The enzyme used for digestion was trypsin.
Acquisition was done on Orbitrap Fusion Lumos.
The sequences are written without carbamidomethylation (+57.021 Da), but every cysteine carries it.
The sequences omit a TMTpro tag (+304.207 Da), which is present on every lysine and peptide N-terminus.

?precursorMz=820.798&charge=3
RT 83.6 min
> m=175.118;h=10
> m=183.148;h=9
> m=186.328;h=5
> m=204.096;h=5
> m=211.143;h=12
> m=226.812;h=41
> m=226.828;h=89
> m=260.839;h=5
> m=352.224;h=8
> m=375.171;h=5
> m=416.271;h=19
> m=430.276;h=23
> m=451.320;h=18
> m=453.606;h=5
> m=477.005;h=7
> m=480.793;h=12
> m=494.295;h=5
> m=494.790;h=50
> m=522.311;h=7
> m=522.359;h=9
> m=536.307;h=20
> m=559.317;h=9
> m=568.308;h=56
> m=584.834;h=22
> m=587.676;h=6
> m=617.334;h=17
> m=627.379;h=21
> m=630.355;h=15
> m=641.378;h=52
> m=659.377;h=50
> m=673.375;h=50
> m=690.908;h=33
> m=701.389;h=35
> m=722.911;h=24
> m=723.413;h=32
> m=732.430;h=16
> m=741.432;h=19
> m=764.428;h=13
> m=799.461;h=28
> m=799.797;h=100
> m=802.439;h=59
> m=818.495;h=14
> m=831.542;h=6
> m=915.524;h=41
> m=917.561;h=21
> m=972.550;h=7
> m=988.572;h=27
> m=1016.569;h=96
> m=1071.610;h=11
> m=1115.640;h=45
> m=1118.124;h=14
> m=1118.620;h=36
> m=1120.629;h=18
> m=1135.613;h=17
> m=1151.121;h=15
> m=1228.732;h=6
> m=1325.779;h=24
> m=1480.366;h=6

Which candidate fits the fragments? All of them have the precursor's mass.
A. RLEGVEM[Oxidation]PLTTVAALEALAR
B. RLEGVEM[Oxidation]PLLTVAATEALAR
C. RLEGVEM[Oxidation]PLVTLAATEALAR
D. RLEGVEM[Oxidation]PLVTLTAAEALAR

Option D. b and y ions matched in the spectrum: 12 for A, 13 for B, 16 for C and 18 for D.

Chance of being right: 99%
Assignments:
mz,ion
175.118,y1
183.148,int. PL-CO
211.143,int. PL
352.224,b3^2+
430.276,y4
494.790,b6^2+
559.317,y5
568.308,b7^2+
630.355,y6
673.375,b9^2+
701.389,y7
722.911,b10^2+
723.413,b10^2+ isotope
764.428,b11-H2O^2+
799.461,parent-CH4SO^3+
802.439,y8
915.524,y9
988.572,b6
1016.569,y10
1071.610,b7-CH4SO
1115.640,y11
1135.613,b7
1228.732,y12
1325.779,y13